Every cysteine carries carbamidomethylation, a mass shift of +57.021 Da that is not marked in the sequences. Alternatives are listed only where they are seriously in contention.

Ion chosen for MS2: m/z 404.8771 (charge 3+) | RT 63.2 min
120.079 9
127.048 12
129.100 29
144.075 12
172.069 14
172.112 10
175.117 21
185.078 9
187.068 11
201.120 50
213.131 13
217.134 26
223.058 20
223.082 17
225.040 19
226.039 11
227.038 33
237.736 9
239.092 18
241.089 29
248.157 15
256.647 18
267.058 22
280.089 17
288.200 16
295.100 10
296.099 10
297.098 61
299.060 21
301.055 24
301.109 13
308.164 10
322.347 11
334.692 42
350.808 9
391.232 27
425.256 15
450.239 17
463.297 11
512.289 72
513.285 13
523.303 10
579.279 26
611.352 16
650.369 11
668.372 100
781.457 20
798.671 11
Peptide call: NGEMLGVSHLR (99%)
Chemical formula: C50H85N17O16S
Precursor mass error: +1.1 ppm
Bonds covered: 9 of 10
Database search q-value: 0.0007
Order taken from the database: N1-G2
Fragment ions: 144.075 is a2; 172.069 is b2; 175.117 is y1; 187.068 is internal GE; 213.131 is y3++; 256.647 is y4++; 288.200 is y2; 301.109 is b3; 334.692 is y6++; 391.232 is y7++; 425.256 is y3; 512.289 is y4; 611.352 is y5; 650.369 is y6-H2O; 668.372 is y6; 781.457 is y7

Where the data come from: The sample: organism: Nicotiana benthamiana. The protease used was trypsin. Peptides were fragmented with HCD and the spectra were recorded on Orbitrap Exploris 480.